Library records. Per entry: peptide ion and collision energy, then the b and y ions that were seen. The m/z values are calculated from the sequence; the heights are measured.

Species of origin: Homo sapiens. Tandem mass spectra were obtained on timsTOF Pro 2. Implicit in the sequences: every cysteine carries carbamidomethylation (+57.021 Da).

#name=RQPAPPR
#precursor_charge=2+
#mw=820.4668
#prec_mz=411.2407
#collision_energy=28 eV
Peak m/z,rel_int,annotation
272.17,145,y2
285.17,82,b2
369.22,364,y3
382.22,82,b3
440.26,262,y4
453.26,815,b4
537.31,999,y5
550.31,157,b5
647.36,172,b6
665.37,403,y6

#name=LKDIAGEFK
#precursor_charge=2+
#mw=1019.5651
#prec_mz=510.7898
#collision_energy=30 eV
Peak m/z,rel_int,annotation
242.19,165,b2
294.18,685,y2
357.21,578,b3
423.22,438,y3
480.25,528,y4
541.33,264,b5
551.28,768,y5
664.37,462,y6
779.39,999,y7
874.47,91,b8
907.49,322,y8

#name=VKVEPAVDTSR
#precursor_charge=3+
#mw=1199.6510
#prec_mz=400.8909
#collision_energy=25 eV
Peak m/z,rel_int,annotation
262.15,326,y2
327.24,209,b3
363.20,805,y3
373.20,601,y7²⁺
456.28,382,b4
478.23,673,y4
553.33,311,b5
577.29,999,y5
624.37,255,b6
648.33,214,y6
745.38,301,y7
838.47,51,b8
874.43,204,y8
973.49,51,y9

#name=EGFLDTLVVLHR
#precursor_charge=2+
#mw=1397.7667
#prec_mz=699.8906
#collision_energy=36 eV
Peak m/z,rel_int,annotation
312.18,230,y2
334.14,737,b3
425.26,393,y3
447.22,89,b4
524.33,504,y4
562.25,146,b5
623.40,999,y5
663.30,96,b6
736.48,247,y6
776.38,168,b7
837.53,289,y7
875.45,25,b8
952.56,292,y8
1065.64,309,y9
1212.71,54,y10
1224.66,27,b11

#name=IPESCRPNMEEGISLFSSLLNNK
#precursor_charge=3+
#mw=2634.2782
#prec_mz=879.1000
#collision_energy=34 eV
Peak m/z,rel_int,annotation
375.20,384,y3
488.28,282,y4
518.30,884,y9²⁺
561.81,218,y10²⁺
587.25,666,b5
601.37,384,y5
607.77,474,b10²⁺
618.35,512,y11²⁺
646.86,551,y12²⁺
672.29,653,b11²⁺
688.40,577,y6
700.80,897,b12²⁺
743.35,871,b6
757.34,909,b13²⁺
775.43,692,y7
800.86,909,b14²⁺
841.43,589,y15²⁺
857.40,154,b15²⁺
922.50,948,y8
930.93,410,b16²⁺
974.45,295,b17²⁺
1017.97,794,b18²⁺
1035.58,359,y9
1074.51,500,b19²⁺
1122.62,320,y10
1131.05,448,b20²⁺
1148.56,256,y20²⁺
1188.07,307,b21²⁺
1214.53,269,b10
1235.70,999,y11
1261.60,384,y22²⁺
1292.72,551,y12
1421.76,487,y13

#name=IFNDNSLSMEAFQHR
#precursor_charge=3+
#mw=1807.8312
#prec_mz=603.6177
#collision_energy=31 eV
Peak m/z,rel_int,annotation
261.16,461,b2
294.16,743,y4²⁺
312.18,371,y2
375.20,397,b3
440.24,141,y3
503.23,435,y8²⁺
587.30,692,y4
603.29,371,y10²⁺
658.34,871,y5
691.30,128,b6
774.85,640,y13²⁺
787.38,295,y6
804.39,307,b7
848.38,307,y14²⁺
918.43,743,y7
1005.46,666,y8
1205.57,999,y10
1319.62,615,y11

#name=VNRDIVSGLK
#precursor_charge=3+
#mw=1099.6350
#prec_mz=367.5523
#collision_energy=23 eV
Peak m/z,rel_int,annotation
317.22,816,y3
370.22,224,b3
404.25,550,y4
485.25,500,b4
501.29,999,y9²⁺
503.32,520,y5
598.33,265,b5
697.40,500,b6